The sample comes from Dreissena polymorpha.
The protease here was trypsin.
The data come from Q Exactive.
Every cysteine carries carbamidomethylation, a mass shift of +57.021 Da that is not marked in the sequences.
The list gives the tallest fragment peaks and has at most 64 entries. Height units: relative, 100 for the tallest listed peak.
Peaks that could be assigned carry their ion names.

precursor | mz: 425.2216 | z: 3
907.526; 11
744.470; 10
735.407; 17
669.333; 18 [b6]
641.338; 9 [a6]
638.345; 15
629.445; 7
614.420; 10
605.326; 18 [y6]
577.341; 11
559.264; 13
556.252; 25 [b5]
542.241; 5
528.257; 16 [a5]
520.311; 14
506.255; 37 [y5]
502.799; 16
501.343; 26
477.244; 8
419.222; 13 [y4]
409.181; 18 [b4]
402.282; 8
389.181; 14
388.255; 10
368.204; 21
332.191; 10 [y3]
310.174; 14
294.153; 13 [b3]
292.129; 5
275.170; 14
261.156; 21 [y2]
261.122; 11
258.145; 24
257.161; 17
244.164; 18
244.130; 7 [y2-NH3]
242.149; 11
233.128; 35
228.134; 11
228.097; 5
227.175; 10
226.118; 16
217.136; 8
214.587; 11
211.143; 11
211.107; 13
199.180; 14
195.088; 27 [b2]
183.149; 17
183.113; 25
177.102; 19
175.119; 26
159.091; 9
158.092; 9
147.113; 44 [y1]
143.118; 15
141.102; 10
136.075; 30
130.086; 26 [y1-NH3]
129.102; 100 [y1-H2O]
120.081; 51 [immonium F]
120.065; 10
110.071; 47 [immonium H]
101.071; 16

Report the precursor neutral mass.
Result 1272.643 Da; calc: (m/z − 1.00728) × 3.

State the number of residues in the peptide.
12 residues.

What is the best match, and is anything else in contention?
1. GHVDFLVSSANK (99%)